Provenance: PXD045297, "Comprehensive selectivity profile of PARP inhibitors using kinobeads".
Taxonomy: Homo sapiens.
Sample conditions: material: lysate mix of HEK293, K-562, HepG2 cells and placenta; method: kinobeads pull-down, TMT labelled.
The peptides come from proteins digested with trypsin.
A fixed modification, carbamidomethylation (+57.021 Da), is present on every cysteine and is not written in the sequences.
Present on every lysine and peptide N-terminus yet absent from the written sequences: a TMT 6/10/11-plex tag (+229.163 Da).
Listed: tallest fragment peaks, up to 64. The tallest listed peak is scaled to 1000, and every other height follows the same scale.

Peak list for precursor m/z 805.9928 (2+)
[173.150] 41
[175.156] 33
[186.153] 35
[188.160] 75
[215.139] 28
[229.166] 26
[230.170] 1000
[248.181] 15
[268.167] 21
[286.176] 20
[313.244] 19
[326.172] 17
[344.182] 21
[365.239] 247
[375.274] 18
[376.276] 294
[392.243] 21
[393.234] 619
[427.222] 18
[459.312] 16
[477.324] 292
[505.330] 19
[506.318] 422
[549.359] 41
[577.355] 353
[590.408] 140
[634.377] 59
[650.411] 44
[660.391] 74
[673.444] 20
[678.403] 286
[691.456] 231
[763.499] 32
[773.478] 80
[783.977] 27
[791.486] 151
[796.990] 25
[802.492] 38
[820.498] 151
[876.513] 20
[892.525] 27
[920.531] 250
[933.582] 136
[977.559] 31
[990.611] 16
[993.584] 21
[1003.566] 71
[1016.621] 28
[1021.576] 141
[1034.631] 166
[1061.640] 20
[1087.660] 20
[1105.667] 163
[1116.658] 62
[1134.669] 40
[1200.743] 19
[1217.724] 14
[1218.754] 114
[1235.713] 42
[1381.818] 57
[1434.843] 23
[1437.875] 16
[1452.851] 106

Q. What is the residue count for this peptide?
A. Number of residues: 10.

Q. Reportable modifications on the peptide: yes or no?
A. Negative.

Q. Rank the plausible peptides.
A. YLATLETLTK (almost certain, 99%)

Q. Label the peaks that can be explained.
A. 230.170: cleaved tag, 393.234: b(1), 506.318: b(2), 577.355: b(3), 376.276: y(1), 477.324: y(2), 678.403: b(4), 920.531: b(6), 365.239: a(1), 691.456: y(4), 1034.631: y(7), 1105.667: y(8), 791.486: b(5), 820.498: y(5), 1021.576: b(7), 590.408: y(3), 933.582: y(6), 1218.754: y(9), 773.478: b(5)-H2O, 660.391: b(4)-H2O, 1003.566: b(7)-H2O, 1116.658: b(8)-H2O, 650.411: a(4), 1235.713: b(9), 549.359: a(3), 1134.669: b(8), 802.492: y(5)-H2O, 215.139: TL internal, 1016.621: y(7)-H2O, 796.990: parent-H2O^2, 268.167: LAT-H2O internal, 993.584: a(7), 344.182: TLE internal, 673.444: y(4)-H2O, 1087.660: y(8)-H2O, 286.176: LAT internal, 1200.743: y(9)-H2O, 326.172: TLE-H2O internal, 459.312: y(2)-H2O

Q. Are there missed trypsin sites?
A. Zero missed sites.

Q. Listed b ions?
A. b1, b2, b3, b4, b5, b6, b7, b8 and b9.

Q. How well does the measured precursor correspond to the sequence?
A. Computed m/z 805.9921, giving +0.9 ppm error.

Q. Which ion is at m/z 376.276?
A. m/z 376.276: y(1), the last residue (K), charge 1+.